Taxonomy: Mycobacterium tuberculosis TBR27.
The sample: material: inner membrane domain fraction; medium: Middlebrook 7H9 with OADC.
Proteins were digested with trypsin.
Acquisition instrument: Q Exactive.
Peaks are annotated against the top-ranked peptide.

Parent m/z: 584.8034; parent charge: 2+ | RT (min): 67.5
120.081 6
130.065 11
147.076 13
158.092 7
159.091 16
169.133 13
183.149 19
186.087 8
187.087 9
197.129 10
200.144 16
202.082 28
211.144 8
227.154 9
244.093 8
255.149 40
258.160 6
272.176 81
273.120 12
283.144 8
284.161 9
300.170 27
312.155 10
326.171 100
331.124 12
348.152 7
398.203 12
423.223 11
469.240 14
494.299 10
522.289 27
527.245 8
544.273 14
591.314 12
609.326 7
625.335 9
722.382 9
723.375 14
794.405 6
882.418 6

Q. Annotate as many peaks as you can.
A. [(147.076, "y(2)"), (159.091, "immonium W"), (244.093, "y(3)-17"), (272.176, "a(2)"), (273.120, "internal SNA"), (284.161, "internal PVS"), (300.170, "b(2)"), (312.155, "internal DPV"), (326.171, "internal PID"), (331.124, "y(4)-17"), (348.152, "y(4)"), (398.203, "internal PVSN"), (423.223, "internal PIDP"), (469.240, "internal PVSNA"), (522.289, "internal PIDPV"), (527.245, "y(6)-17"), (544.273, "y(6)"), (609.326, "internal PIDPVS"), (625.335, "b(5)"), (722.382, "b(6)")]

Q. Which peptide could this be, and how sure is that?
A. WLPIDPVSNAG, confident, 99%

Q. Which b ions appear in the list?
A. b2, b5 and b6.

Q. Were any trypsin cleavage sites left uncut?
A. None.

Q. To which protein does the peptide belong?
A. Cholesterol oxidase (choD, P9WMV9), residues 568 to 578.